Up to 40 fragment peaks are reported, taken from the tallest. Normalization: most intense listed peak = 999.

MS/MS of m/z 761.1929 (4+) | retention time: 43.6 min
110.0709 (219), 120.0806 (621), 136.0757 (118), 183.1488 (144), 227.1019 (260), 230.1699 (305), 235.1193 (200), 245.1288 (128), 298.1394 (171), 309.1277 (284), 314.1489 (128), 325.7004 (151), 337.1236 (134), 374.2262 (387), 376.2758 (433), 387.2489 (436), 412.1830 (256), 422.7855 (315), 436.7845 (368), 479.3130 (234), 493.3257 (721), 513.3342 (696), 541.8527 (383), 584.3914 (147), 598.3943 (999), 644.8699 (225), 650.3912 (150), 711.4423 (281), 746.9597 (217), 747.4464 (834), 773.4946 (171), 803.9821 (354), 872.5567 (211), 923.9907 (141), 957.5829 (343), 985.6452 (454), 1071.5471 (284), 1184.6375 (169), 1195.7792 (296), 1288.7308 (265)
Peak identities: imm(H) 110.0709; imm(F) 120.0806; int. PE 227.1019; tag ion 230.1699; int. PH 235.1193; int. FP 245.1288; int. PEA 298.1394; y3(2+) 325.7004; y4(2+) 374.2262; y1 376.2758; b3(2+) 387.2489; int. PEAN 412.1830; b4(2+) 436.7845; b5(2+) 493.3257; y2 513.3342; b6(2+) 541.8527; b7(2+) 598.3943; y9(2+) 644.8699; y3 650.3912; b9(2+) 711.4423; b10(2+) 746.9597; y4 747.4464; b3 773.4946; b11(2+) 803.9821; b4 872.5567; y14(2+) 923.9907; y6 957.5829; b5 985.6452; b7 1195.7792; y9 1288.7308
Possible identities: {"(tmt)-K(tmt)GEVLPLPEANFPSFPLPHHK(tmt)": "secure"}
Modified residues: a TMT 6/10/11-plex tag on the N-terminus, a TMT 6/10/11-plex tag on K1 and a TMT 6/10/11-plex tag on K21
Theoretical neutral mass: 3040.7471 Da
Intensity explained: 85%
Backbone bonds with an ion: 14 of 20
Source protein: Histidine-rich glycoprotein (HRG, P04196)
Protein positions: 466-486
Observed mass: 3040.742 Da

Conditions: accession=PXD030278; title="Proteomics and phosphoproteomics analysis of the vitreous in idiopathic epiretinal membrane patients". Sample origin: Homo sapiens. The study characterizes the vitreous proteome and phosphoproteome of patients with idiopathic epiretinal membrane, compared with patients with idiopathic macular hole as controls, to find fibrosis-related biomarkers and therapeutic targets. Samples were TMT-labelled and pooled, with parallel reaction monitoring used for verification. Sample details: material: vitreous humor. The protease used was trypsin. The instrument in this experiment was Orbitrap Exploris 480; ions were fragmented by HCD.